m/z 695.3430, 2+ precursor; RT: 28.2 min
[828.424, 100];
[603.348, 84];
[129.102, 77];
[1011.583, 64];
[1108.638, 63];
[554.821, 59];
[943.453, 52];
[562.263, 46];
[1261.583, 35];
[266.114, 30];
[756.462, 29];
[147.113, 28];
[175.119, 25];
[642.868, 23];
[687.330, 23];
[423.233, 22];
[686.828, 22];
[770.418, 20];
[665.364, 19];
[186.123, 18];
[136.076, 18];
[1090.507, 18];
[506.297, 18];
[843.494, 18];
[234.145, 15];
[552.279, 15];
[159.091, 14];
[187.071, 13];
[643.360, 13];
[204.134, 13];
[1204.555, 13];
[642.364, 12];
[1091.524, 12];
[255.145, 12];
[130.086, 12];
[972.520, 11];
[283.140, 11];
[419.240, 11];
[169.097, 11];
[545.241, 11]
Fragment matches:
* 175.119 = y1 +R
* 423.233 = y3 +FT
* 552.279 = y4 +E
* 665.364 = y5 +I
* 828.424 = y6 +Y
* 943.453 = y7 +N(deam)
* 1090.507 = y8 +F
* 1204.555 = y9 +N
* 1261.583 = y10 +G
* 186.123 = b2 +KG
* 562.263 = b5 +NFN(deam)
* 169.097 = b2-NH3
* 283.140 = b3-NH3
* 545.241 = b5-NH3
* 686.828 = prec-NH3 2+
* 136.076 = imm. Y
* 687.330 = prec-NH3 2+ M+1
Plausible peptides: {"KGNFN(deam)YIEFTR": "99%"}
Modifications: deamidation on N5
Molecular formula: C64H92N16O19
Precursor mass error: -0.7 ppm
Matched intensity: 41%
Cleavages seen: 9 of 10
Order taken from the database: F9-T10

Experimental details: Taxonomy: Homo sapiens. Note that fragmentation was by HCD.